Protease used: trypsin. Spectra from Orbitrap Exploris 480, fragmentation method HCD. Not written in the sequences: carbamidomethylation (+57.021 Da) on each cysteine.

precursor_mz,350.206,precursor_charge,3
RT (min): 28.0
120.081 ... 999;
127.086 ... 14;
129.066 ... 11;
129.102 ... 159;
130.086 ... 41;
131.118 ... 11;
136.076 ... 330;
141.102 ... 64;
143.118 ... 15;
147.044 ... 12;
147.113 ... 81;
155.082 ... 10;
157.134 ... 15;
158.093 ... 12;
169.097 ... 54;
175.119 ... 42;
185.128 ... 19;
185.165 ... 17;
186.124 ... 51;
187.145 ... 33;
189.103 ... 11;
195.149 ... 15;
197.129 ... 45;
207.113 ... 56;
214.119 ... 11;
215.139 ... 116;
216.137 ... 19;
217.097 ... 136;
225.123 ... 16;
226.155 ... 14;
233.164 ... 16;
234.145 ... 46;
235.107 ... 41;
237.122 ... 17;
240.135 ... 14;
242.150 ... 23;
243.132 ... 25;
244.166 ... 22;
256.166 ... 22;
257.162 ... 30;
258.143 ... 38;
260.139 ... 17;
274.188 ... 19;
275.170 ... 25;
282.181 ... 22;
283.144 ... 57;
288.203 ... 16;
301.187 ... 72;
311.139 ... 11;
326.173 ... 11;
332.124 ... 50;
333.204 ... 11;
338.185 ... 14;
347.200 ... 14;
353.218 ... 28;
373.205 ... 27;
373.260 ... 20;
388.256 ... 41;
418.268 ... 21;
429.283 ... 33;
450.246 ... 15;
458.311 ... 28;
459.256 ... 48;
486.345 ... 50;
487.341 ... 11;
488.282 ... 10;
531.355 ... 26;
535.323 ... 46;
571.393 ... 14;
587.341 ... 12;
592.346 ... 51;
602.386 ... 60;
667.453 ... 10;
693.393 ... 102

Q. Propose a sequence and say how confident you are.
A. IELTYKGPK
Assignment confidence: confident

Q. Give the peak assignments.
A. 129.10 y1-H2O, 130.09 y1-NH3, 136.08 imm(Y), 147.11 y1, 215.14 a2, 225.12 b2-H2O, 226.16 y2-H2O, 243.13 b2, 244.17 y2, 301.19 y3, 347.20 y6++, 429.28 y4, 459.26 y8-H2O++, 592.35 y5, 693.39 y6

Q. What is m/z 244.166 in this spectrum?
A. Ion: y2. m/z: 244.166. Corresponds to the last 2 residues (PK), charge 1+.

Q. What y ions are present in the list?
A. y1, y2, y3, y4, y5 and y6.

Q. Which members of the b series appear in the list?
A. b2.